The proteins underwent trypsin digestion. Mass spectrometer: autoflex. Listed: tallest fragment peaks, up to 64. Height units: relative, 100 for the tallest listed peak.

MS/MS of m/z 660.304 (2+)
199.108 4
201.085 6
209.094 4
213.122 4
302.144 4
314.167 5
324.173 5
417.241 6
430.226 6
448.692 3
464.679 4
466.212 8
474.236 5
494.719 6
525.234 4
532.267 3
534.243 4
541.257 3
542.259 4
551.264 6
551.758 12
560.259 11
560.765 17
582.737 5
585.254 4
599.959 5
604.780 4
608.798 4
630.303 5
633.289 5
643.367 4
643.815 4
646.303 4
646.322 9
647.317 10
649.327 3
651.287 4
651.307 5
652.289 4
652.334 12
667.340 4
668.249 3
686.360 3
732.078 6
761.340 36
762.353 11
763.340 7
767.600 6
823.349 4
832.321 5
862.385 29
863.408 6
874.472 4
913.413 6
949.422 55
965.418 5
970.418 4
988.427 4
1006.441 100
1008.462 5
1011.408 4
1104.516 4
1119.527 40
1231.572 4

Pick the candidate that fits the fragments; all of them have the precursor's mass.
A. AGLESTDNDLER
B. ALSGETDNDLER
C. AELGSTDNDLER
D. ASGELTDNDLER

Answer: C
Compare the matched b and y ions: 6 for A, 5 for B, 11 for C and 6 for D.

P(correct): 99%
Interpreted peaks: 417.241 (y3+), 532.267 (y4+), 646.322 (y5+), 761.340 (y6+), 862.385 (y7+), 949.422 (y8+), 1006.441 (y9+), 1119.527 (y10+), 560.259 (y10++), 201.085 (b2+), 314.167 (b3+), 466.212 (y8-H2O++), 988.427 (y9-H2O+), 494.719 (y9-H2O++), 551.264 (y10-H2O++), 551.758 (y10-NH3++), 541.257 (b6-H2O+), 651.307 (p-H2O++)